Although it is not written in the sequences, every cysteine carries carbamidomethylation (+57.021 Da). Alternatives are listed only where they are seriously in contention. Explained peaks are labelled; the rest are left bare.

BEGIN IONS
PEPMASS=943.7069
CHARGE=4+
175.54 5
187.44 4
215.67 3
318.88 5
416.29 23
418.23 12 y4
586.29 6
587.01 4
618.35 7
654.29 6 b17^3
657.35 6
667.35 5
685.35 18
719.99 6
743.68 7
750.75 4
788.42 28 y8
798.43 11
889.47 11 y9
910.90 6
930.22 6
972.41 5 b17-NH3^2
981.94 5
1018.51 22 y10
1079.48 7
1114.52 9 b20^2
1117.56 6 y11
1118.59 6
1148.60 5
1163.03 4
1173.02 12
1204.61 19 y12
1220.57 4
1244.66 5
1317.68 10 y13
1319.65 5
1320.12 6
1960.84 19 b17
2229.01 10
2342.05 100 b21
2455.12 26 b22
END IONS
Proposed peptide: DHKEQFMENHHPGNSATPVANIISVETPTTAPSSK (90%)
Modifications: none
Formula: C161H251N47O56S
Share of listed intensity explained: 58%
Bonds covered: 10 of 34
Protein match: RWD domain-containing protein 4 (Rwdd4, Q9CPR1)
Position in protein: 106-140
Protein's organism: Mus musculus
Measured neutral mass: 3770.798 Da
Residues the ladder does not order: D1-T17, P18-A20, P28-A31, P32-K35

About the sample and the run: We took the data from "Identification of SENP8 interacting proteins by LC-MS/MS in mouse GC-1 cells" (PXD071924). Organism: Mus musculus. Sample conditions: strain: GC-1 spermatogonial cell line; material: cell lysate; genotype: Flag-SENP8 overexpression; extract: anti-Flag immunoprecipitation, in-gel digest. Digestion of the proteins employed trypsin. Analysis was carried out on Orbitrap Fusion Lumos. Note that fragments of known charge are reported as if singly charged.